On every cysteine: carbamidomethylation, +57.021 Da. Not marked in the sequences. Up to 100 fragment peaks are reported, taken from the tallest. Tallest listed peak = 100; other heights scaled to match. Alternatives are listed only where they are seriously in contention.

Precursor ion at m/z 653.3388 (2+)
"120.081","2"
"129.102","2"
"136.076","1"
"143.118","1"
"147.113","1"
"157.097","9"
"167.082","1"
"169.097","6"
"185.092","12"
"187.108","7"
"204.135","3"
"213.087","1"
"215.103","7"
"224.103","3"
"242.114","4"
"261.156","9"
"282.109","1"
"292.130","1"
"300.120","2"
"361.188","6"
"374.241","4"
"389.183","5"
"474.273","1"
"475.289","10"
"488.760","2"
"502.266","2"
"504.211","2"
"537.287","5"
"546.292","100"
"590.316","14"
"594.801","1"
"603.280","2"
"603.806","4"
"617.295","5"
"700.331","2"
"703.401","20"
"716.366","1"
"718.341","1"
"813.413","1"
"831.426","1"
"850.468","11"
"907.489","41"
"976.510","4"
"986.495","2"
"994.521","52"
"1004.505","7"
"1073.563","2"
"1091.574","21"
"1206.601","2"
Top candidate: VDPSGFLDTLGGK (0.99)
PTMs: none
Chemical formula: C58H92N14O20
Error: +1.4 ppm
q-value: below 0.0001
Order not shown by the fragments: none
Peak assignments:
ion	m/z
y1	147.113
y2	204.135
y3	261.156
y4	374.241
y5	475.289
y6	590.316
y7	703.401
y8	850.468
y9	907.489
y10	994.521
y11	1091.574
y11++	546.292
y12	1206.601
y12++	603.806
b2	215.103
b6	603.280
b7	716.366
y1-H2O	129.102
y10-H2O	976.510
y10-H2O++	488.760
y11-H2O	1073.563
y11-H2O++	537.287
y12-H2O++	594.801
a2	187.108
internal-PS-CO	157.097
internal-PS-H2O	167.082
internal-PS	185.092
internal-DP	213.087
internal-PSG-H2O	224.103
internal-PSG	242.114
internal-DPS-H2O	282.109
internal-SGF	292.130
internal-DPS	300.120
internal-PSGF	389.183
internal-PSGFL	502.266
internal-PSGFLD	617.295
imm F	120.081

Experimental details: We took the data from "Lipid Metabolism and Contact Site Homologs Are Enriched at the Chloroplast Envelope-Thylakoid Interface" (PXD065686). The sample was obtained from Lathyrus oleraceus. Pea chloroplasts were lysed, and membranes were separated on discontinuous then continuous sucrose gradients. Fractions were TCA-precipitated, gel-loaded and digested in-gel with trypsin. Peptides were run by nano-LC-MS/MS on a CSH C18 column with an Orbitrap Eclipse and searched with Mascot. Sample details: material: chloroplast membrane fraction; extract: sucrose gradient membrane fraction, in-gel tryptic digest. Digestion enzyme: trypsin. Instrument: Orbitrap Eclipse.